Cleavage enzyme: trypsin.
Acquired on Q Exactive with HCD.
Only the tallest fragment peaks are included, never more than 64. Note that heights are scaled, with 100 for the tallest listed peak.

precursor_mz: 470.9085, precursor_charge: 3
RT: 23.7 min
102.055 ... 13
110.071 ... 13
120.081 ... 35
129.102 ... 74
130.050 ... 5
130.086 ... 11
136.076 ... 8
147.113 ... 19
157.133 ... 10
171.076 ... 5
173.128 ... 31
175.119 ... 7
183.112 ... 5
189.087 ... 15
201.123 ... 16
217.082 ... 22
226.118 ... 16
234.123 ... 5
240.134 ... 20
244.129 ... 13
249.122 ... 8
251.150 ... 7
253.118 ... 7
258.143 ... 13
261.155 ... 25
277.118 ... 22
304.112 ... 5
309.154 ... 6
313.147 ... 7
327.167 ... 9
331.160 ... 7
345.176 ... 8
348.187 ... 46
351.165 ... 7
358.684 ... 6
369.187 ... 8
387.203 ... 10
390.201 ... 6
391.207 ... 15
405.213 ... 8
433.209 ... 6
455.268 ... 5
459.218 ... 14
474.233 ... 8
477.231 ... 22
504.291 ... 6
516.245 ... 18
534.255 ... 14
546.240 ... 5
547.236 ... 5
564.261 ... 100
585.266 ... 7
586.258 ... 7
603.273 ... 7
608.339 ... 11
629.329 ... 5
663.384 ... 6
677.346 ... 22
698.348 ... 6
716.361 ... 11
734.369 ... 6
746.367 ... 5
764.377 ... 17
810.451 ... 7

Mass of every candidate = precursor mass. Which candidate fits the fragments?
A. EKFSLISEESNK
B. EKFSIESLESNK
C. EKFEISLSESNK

Answer: C
Match counts for b and y ions: 6 for A, 8 for B and 11 for C.

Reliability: 99%
Peak identities: a(1) = 102.06, imm(F) = 120.08, y(1)-H2O = 129.10, y(1)-NH3 = 130.09, y(1) = 147.11, internal IS-CO = 173.13, internal IS-H2O = 183.11, internal SE-CO = 189.09, internal IS = 201.12, internal SE = 217.08, b(2)-H2O = 240.13, y(2)-NH3 = 244.13, internal FE-CO = 249.12, b(2) = 258.14, y(2) = 261.16, internal FE = 277.12, internal SES = 304.11, y(3)-NH3 = 331.16, y(3) = 348.19, b(6)-H2O++ = 358.68, b(3)-H2O = 387.20, internal FEI = 390.20, b(3) = 405.21, y(4)-H2O = 459.22, y(4) = 477.23, b(4)-H2O = 516.25, b(4) = 534.26, y(5)-NH3 = 547.24, y(5) = 564.26, b(5)-H2O = 629.33, y(6) = 677.35, b(6)-H2O = 716.36, b(6) = 734.37, y(7)-H2O = 746.37, y(7) = 764.38